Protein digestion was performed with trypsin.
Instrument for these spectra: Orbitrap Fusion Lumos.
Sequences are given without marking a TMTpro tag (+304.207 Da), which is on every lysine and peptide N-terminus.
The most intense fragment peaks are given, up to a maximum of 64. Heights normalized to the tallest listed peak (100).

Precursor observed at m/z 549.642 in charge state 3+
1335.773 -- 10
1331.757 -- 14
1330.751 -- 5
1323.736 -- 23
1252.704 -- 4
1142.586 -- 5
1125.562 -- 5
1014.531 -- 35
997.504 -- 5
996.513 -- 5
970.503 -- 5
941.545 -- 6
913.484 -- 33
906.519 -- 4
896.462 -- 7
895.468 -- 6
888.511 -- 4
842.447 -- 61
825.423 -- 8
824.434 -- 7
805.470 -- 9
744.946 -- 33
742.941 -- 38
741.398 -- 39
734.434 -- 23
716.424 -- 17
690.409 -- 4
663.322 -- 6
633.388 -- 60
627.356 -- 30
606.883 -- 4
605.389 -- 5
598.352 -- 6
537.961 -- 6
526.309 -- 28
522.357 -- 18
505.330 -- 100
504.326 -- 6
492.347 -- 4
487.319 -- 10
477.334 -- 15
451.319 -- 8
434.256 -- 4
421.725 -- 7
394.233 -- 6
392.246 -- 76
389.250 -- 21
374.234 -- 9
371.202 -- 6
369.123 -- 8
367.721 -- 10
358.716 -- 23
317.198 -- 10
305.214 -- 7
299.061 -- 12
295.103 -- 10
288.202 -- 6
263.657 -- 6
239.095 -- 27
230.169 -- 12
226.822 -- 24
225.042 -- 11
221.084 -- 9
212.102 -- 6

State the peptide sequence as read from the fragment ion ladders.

Precursor m/z 549.642 at 3+ works out to 1645.904 Da neutral mass.

y fragments, read from the C-terminus, starting with one water and one proton (19.018):
y2 288.202: +269.184 = a gap consistent with L/I + R
y3 389.250: +101.048 = T
y4 526.309: +137.059 = H
y5 627.356: +101.047 = T
y6 741.398: +114.042 = N
y7 842.447: +101.049 = T
y8 913.484: +71.037 = A
y9 1014.531: +101.047 = T
y10 1142.586: +128.055 = Q
The last y ion falls 504.33 short of MH+, which corresponds to a gap consistent with L/I + S, or T + V, after taking off the terminal +304.21

b ladder (N-terminus first), start = proton (1.007):
b1 392.246: +391.239 = S with the terminal +304.21
b2 505.330: +113.084 = L/I
b3 633.388: +128.058 = Q
b4 734.434: +101.046 = T
b5 805.470: +71.036 = A
b6 906.519: +101.049 = T

Reading, N- to C-terminus: SLQTATNTHT{269.184} (unresolved stretches are given as masses). L is written for L/I.

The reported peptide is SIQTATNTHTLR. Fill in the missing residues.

The gap of 269.184 is LR, calculated 269.185.
Whole peptide: calculated 1645.907 Da, measured 1645.904.

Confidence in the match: almost certain, 99%
Annotation: 263.66: y4^2+; 288.20: y2; 305.21: tag ion; 371.20: y6^2+; 389.25: y3; 392.25: b1; 421.73: y7^2+; 477.33: a2; 487.32: b2-H2O; 505.33: b2; 526.31: y4; 605.39: a3; 627.36: y5; 633.39: b3; 716.42: b4-H2O; 734.43: b4; 741.40: y6; 805.47: b5; 824.43: y7-H2O; 825.42: y7-NH3; 842.45: y7; 888.51: b6-H2O; 895.47: y8-H2O; 896.46: y8-NH3; 906.52: b6; 913.48: y8; 996.51: y9-H2O; 997.50: y9-NH3; 1014.53: y9; 1125.56: y10-NH3; 1142.59: y10